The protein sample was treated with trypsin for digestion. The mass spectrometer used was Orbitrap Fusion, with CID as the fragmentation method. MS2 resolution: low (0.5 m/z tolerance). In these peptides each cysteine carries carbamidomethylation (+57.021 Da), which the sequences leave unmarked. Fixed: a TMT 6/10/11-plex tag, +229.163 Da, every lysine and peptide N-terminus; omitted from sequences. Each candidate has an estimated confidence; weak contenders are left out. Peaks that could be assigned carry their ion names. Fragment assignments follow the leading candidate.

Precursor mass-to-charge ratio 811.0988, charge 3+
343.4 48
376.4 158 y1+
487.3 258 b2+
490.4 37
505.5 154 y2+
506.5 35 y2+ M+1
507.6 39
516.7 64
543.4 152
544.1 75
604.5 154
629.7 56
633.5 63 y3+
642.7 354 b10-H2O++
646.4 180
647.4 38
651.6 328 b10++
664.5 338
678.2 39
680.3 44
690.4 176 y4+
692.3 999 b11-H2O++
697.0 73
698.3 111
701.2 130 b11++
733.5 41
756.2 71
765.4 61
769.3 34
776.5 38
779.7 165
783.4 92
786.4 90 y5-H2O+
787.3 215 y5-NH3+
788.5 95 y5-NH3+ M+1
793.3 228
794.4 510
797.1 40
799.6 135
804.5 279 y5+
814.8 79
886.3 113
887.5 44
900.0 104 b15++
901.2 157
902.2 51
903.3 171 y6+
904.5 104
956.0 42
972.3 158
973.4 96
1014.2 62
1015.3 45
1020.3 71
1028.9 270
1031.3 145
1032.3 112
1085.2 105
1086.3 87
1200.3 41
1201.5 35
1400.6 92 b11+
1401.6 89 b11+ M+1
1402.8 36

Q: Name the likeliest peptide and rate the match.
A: EQPPGYAIDTVQVNGQEK (confidence 0.99)

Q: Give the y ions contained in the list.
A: y1, y2, y3, y4, y5 and y6.